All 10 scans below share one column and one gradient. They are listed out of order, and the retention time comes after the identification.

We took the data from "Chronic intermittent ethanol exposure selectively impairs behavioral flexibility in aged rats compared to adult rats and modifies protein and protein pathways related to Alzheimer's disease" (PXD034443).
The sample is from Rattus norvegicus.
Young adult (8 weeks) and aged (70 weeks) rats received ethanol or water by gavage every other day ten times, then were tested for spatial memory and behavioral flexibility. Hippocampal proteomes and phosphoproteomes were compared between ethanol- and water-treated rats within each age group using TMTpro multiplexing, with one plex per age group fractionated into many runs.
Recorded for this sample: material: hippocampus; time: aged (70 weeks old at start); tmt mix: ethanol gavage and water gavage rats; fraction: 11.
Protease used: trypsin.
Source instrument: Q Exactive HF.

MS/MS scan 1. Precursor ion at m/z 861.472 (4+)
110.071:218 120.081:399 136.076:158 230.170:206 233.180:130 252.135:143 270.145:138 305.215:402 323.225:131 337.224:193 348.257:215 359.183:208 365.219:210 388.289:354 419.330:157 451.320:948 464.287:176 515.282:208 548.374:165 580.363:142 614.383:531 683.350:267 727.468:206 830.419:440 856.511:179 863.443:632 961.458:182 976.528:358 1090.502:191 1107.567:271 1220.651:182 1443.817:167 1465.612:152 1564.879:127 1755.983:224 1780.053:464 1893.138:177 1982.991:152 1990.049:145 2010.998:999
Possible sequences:
  (+304.21)-C(+57.02)FAFMEMDEIK(+304.21)PGPIVIELYK(+304.21)	99%
Peak identities: 120.081 imm(F); 136.076 imm(Y); 252.135 int PGP; 305.215 tag ion; 365.219 int PGPI; 451.320 y1; 464.287 int PGPIV; 614.383 y2; 683.350 b3; 727.468 y3; 830.419 b4; 856.511 y4; 961.458 b5; 1090.502 b6; 1465.612 b9; 1982.991 a11; 2010.998 b11
tR = 99.1 min

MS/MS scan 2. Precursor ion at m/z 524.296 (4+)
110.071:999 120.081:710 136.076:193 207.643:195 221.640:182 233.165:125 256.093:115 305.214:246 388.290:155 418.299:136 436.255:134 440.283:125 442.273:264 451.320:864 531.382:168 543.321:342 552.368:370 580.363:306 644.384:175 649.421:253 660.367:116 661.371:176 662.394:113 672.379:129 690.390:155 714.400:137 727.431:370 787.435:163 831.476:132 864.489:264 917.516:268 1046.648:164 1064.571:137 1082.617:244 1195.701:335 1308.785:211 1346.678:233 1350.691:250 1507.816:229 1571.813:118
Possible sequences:
  (+304.21)-HTFLNIAEHFEK(+304.21)	99%
Peak identities: 110.071 imm(H); 120.081 imm(F); 221.640 b1++; 305.214 tag ion; 442.273 b1; 451.320 y1; 543.321 b2; 580.363 y2; 662.394 a3; 672.379 b3-H2O; 690.390 b3; 727.431 y3; 864.489 y4; 917.516 b5; 1064.571 y6
tR = 62.5 min

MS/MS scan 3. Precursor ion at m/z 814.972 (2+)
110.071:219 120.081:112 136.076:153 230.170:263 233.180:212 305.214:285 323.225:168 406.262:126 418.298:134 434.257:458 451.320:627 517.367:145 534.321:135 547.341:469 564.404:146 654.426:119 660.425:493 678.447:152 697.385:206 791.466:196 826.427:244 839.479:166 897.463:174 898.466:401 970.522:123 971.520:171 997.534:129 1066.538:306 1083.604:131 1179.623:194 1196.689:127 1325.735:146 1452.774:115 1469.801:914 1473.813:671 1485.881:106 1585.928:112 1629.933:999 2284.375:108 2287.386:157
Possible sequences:
  (+304.21)-ELIMC(+57.02)NIK(+304.21)	99%
Peak identities: 305.214 tag ion; 406.262 a1; 434.257 b1; 451.320 y1; 547.341 b2; 564.404 y2; 660.425 b3; 678.447 y3; 791.466 b4
tR = 69.8 min

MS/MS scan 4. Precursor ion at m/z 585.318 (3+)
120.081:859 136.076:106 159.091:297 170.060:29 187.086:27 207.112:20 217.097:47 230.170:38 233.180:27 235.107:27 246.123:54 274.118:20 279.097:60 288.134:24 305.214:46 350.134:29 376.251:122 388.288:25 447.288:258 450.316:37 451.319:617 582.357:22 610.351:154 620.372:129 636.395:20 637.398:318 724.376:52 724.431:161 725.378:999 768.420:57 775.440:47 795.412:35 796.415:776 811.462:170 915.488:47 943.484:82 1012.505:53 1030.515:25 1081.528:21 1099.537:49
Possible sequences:
  (+304.21)-AAYDAFSSWK(+304.21)	99%
Peak identities: 120.081 imm(F); 136.076 imm(Y); 159.091 imm(W); 207.112 int AY-CO; 235.107 int AY; 246.123 int SW-CO; 274.118 int SW; 279.097 int YD; 305.214 tag ion; 350.134 int AYD; 376.251 b1; 447.288 b2; 451.319 y1; 582.357 a3; 610.351 b3; 620.372 y2-NH3; 637.398 y2; 724.431 y3; 725.378 b4; 768.420 a5; 796.415 b5; 811.462 y4; 915.488 a6; 943.484 b6; 1012.505 b7-H2O; 1030.515 b7; 1099.537 b8-H2O
tR = 75.0 min

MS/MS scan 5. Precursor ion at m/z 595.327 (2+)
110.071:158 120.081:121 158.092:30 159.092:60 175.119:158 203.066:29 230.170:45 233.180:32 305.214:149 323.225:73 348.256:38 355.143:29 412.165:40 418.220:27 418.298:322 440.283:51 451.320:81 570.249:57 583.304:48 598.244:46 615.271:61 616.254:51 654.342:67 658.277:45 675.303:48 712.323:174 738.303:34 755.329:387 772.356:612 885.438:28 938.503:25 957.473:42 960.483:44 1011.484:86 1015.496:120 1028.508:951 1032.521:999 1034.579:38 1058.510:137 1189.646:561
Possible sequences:
  (+304.21)-IPPC(+57.02)GWR	99%
Peak identities: 158.092 y1-NH3; 159.092 imm(W); 175.119 y1; 305.214 tag ion; 355.143 int PPC(+57.02); 412.165 int PPC(+57.02)G; 418.220 y3; 418.298 b1; 598.244 int PPC(+57.02)GW; 658.277 y5-NH3; 675.303 y5; 755.329 y6-NH3; 772.356 y6; 1189.646 precursor
tR = 53.9 min

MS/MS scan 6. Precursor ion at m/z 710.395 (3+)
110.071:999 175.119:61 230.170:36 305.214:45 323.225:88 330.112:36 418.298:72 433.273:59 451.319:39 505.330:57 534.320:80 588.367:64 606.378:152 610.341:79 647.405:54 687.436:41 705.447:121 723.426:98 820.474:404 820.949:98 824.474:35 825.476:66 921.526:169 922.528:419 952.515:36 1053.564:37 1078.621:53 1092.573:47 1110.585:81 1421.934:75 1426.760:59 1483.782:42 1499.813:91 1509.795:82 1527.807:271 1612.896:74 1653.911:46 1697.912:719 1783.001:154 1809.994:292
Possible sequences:
  (+304.21)-LSTVDMTGVPTLANLHR	99%
Peak identities: 110.071 imm(H); 175.119 y1; 305.214 tag ion; 418.298 b1; 505.330 b2; 588.367 b3-H2O; 606.378 b3; 610.341 y5; 687.436 b4-H2O; 705.447 b4; 723.426 y6; 820.474 b5; 824.474 y7; 921.526 y8
tR = 75.8 min

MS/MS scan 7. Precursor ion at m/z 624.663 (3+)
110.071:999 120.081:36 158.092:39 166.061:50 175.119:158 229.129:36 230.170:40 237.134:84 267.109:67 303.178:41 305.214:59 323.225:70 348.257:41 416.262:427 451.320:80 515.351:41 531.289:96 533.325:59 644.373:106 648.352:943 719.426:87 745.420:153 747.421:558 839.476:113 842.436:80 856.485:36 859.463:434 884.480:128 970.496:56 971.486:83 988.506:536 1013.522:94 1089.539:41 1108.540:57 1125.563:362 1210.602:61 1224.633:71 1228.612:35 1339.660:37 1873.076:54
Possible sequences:
  (+304.21)-DLDVHENTIDGLAR	99%
Peak identities: 110.071 imm(H); 158.092 y1-NH3; 175.119 y1; 229.129 y2-NH3; 237.134 int VH; 267.109 int HE; 305.214 tag ion; 416.262 y4; 531.289 y5; 533.325 b2; 644.373 y6; 648.352 b3; 719.426 a4; 745.420 y7; 747.421 b4; 842.436 y8-NH3; 856.485 a5; 859.463 y8; 884.480 b5; 970.496 y9-H2O; 971.486 y9-NH3; 988.506 y9; 1013.522 b6; 1108.540 y10-NH3; 1125.563 y10; 1210.602 b8-H2O; 1224.633 y11; 1228.612 b8; 1339.660 y12
tR = 53.1 min

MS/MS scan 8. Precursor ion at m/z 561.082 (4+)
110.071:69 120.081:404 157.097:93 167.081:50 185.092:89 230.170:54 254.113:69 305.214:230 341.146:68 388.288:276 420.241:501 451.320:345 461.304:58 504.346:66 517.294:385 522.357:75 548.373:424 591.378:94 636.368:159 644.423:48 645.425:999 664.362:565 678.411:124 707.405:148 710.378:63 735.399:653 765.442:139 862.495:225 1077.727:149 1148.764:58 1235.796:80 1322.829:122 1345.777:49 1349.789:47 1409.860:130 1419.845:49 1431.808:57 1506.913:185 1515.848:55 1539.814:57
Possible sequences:
  (+304.21)-DPFAPSSSAK(+304.21)PPK(+304.21)	99%
Peak identities: 120.081 imm(F); 157.097 int PS-CO; 167.081 int PS-H2O; 185.092 int PS; 305.214 tag ion; 420.241 b1; 451.320 y1; 504.346 int AK(+304.21); 517.294 b2; 548.373 y2; 591.378 int SAK(+304.21); 636.368 a3; 645.425 y3; 664.362 b3; 678.411 int SSAK(+304.21); 707.405 a4; 735.399 b4; 862.495 int PSSSAK(+304.21); 1077.727 y4; 1148.764 y5; 1235.796 y6; 1322.829 y7; 1409.860 y8; 1506.913 y9
tR = 51.0 min

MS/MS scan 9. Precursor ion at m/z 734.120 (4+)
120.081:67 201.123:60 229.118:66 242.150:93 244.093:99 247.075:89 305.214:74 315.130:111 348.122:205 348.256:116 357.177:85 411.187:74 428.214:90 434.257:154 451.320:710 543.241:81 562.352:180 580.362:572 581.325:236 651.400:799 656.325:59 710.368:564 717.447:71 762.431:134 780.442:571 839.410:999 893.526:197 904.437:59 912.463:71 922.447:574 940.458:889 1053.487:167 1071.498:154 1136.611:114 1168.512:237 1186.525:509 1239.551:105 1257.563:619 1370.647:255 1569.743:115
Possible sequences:
  (+304.21)-EFEETMDALQADIDQLEAEK(+304.21)	99%
Peak identities: 120.081 imm(F); 201.123 int DI-CO; 229.118 int DI; 242.150 int LQ; 244.093 int DQ; 247.075 int MD; 305.214 tag ion; 315.130 int QAD; 348.122 int TMD; 357.177 int IDQ; 428.214 int DALQ; 434.257 b1; 451.320 y1; 562.352 y2-H2O; 580.362 y2; 581.325 b2; 651.400 y3; 710.368 b3; 762.431 y4-H2O; 780.442 y4; 839.410 b4; 893.526 y5; 912.463 a5; 922.447 b5-H2O; 940.458 b5; 1053.487 b6-H2O; 1071.498 b6; 1136.611 y7; 1168.512 b7-H2O; 1186.525 b7; 1239.551 b8-H2O; 1257.563 b8; 1370.647 b9; 1569.743 b11
tR = 104.8 min

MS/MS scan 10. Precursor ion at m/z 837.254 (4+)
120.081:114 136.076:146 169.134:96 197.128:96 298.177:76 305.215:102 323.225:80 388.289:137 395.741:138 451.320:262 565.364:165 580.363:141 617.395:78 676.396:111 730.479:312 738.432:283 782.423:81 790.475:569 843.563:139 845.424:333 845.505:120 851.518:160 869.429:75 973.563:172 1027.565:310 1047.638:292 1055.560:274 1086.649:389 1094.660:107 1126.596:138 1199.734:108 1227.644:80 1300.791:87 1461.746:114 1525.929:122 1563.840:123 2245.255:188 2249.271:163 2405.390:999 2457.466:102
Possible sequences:
  (+42.01)-AALK(+304.21)DQLIVNLLK(+304.21)EEQVPQNK(+304.21)	99%
Peak identities: 298.177 b3; 305.215 tag ion; 395.741 y4++; 451.320 y1; 565.364 y2; 676.396 y3-NH3; 730.479 b4; 790.475 y4; 845.505 b5; 973.563 b6; 1086.649 b7; 1199.734 b8; 1525.929 b11; 2457.466 b16
tR = 94.0 min